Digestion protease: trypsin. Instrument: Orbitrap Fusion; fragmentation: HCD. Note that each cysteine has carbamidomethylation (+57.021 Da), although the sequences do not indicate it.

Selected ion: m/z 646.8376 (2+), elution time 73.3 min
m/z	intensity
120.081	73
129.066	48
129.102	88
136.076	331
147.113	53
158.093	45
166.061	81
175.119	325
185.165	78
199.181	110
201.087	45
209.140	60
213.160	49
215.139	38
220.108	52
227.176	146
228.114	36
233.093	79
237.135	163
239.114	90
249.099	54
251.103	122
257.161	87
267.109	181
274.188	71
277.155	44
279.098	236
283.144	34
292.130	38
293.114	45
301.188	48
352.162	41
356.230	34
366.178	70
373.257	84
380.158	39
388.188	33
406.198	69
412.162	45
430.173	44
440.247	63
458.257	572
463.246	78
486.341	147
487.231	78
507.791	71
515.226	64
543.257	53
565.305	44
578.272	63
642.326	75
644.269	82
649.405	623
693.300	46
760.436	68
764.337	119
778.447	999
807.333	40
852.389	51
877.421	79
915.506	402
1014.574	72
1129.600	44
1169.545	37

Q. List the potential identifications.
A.
- YDVHEYLVVR (almost certain, 99%)

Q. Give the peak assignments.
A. [(175.119, "y1"), (274.188, "y2"), (373.257, "y3"), (486.341, "y4"), (649.405, "y5"), (778.447, "y6"), (915.506, "y7"), (458.257, "y7++"), (1014.574, "y8"), (507.791, "y8++"), (1129.600, "y9"), (565.305, "y9++"), (279.098, "b2"), (515.226, "b4"), (644.269, "b5"), (807.333, "b6"), (158.093, "y1-NH3"), (257.161, "y2-NH3"), (356.230, "y3-NH3"), (760.436, "y6-H2O"), (251.103, "a2"), (487.231, "a4"), (185.165, "internal LV-CO"), (209.140, "internal VH-CO"), (213.160, "internal LV"), (237.135, "internal VH"), (239.114, "internal HE-CO"), (249.099, "internal HE-H2O"), (267.109, "internal HE"), (277.155, "internal YL"), (293.114, "internal EY"), (352.162, "internal DVH"), (366.178, "internal VHE"), (388.188, "internal EYL-H2O"), (406.198, "internal EYL"), (412.162, "internal HEY-H2O"), (430.173, "internal HEY"), (543.257, "internal HEYL"), (136.076, "Imm-Y")]